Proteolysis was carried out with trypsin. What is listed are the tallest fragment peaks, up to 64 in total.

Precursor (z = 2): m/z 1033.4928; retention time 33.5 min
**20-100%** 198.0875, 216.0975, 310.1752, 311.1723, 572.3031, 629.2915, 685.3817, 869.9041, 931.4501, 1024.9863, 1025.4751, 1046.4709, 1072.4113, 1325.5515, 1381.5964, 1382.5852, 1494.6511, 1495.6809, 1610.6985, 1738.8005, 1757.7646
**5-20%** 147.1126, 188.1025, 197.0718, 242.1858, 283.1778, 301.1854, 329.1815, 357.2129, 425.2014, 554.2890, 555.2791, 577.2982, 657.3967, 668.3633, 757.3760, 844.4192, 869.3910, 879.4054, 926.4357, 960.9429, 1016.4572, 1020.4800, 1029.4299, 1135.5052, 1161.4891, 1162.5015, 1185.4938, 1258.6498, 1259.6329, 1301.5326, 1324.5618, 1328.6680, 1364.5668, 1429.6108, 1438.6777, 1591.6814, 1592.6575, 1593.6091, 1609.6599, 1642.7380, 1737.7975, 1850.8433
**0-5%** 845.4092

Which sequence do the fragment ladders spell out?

Neutral mass 2064.971 Da (precursor m/z 1033.4928, 2+).

y ladder, read from the C-terminal end, beginning with water plus a proton (19.018):
y1 147.1126: +128.0948 = K
y2 310.1752: +163.0626 = Y
y3 425.2014: +115.0262 = D
y5 629.2915: +204.0901 = tentatively F + G, order unknown
y6 757.3760: +128.0845 = K
y7 844.4192: +87.0432 = S
y8 931.4501: +87.0309 = S
y9 1046.4709: +115.0208 = D
y10 1161.4891: +115.0182 = D
y11 1324.5618: +163.0727 = Y
y12 1381.5964: +57.0346 = G
y 1737.7975: +356.2011 = unidentified residues
MH+ exceeds the last y ion by 328.18, corresponding to unidentified residues

b series (read from the N-terminus; start 1.007, a proton):
b2 216.0975: +215.0902 = tentatively N + T, or Q + S, order unknown
b3 329.1815: +113.0840 = L/I
b5 572.3031: +243.1216 = tentatively D + K, or R + S, order unknown
b6 685.3817: +113.0786 = L/I
b 1020.4800: +335.0983 = unidentified residues
b 1135.5052: +115.0252 = D

Together the steps give [gap 215.0902]L[gap 243.1216]LGYDDSSK[gap 204.0901]DYK, with each open stretch written as its mass. Leu and Ile weigh the same, so both are written L.

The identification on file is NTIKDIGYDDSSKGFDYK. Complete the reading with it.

Gap 215.0902 -> NT (215.091)
Gap 243.1216 -> KD (243.122)
Gap 204.0901 -> GF (204.090)
Peptide mass: 2064.964 Da (calculated).

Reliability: almost certain, 99%
Ion assignments: {"y1": 147.1126, "a2": 188.1025, "b2-18": 198.0875, "b2": 216.0975, "int. IK": 242.1858, "a3": 301.1854, "y2": 310.1752, "b3-18": 311.1723, "b3": 329.1815, "int. IKD": 357.2129, "y3": 425.2014, "b5-18": 554.2890, "b5-17": 555.2791, "b5": 572.3031, "y5": 629.2915, "b6-17": 668.3633, "b6": 685.3817, "y6": 757.3760, "y7": 844.4192, "y15^2": 869.3910, "b16-18^2": 869.9041, "y8": 931.4501, "b9": 1020.4800, "precursor-17^2": 1024.9863, "y9": 1046.4709, "b10": 1135.5052, "y10": 1161.4891, "y10 isotope": 1162.5015, "y11": 1324.5618, "y12-17": 1364.5668, "y12": 1381.5964, "y13": 1494.6511, "y14-18": 1591.6814, "y14-17": 1592.6575, "y15": 1737.7975, "b16-18": 1738.8005}